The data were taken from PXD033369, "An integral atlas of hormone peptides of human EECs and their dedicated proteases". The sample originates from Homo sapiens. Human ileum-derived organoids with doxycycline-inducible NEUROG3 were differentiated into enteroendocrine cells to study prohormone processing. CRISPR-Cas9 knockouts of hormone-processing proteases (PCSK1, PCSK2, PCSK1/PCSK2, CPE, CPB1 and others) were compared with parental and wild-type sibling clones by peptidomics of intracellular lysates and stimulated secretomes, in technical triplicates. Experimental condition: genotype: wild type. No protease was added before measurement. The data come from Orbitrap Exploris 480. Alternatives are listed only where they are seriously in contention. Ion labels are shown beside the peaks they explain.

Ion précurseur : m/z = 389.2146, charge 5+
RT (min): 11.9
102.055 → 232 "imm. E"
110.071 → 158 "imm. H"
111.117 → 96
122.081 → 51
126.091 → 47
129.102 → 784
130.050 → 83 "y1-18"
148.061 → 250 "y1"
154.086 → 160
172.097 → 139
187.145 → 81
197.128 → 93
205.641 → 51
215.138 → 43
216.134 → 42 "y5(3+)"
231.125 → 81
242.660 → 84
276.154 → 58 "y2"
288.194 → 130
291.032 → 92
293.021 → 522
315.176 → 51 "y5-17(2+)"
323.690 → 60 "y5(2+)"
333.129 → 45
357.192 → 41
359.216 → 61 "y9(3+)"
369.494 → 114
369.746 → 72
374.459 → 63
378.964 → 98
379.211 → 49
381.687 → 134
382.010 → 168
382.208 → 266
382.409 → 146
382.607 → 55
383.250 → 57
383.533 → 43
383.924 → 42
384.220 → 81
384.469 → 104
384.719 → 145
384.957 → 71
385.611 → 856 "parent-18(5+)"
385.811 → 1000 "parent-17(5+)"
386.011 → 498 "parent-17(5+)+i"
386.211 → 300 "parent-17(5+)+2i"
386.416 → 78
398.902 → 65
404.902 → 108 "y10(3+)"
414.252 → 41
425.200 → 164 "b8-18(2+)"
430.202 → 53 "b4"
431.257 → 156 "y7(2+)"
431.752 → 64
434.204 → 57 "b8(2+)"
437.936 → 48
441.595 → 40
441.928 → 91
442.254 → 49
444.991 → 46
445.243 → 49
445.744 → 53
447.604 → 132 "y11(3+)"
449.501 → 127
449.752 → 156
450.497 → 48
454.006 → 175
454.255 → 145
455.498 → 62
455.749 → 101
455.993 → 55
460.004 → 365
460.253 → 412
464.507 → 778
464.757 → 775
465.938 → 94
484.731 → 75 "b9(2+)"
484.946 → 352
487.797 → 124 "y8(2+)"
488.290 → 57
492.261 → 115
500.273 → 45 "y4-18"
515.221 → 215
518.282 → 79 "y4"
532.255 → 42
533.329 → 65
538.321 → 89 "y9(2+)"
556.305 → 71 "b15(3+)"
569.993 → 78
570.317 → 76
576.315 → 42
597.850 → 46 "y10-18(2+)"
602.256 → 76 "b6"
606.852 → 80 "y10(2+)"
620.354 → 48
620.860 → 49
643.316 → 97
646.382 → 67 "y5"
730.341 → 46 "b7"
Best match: SGREGDKHTLSKKELKE
Match probability: 0.99
Next best: none
Formula: C81H140N26O29 | Theoretical neutral mass: 1941.0280 Da | Precursor error: +4.5 ppm | Matched intensity: 35% | Cleavages seen: 10 of 16 | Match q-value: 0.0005 | Order not shown by the fragments: S1-E4, G5-D6, S11-K12, E14-L15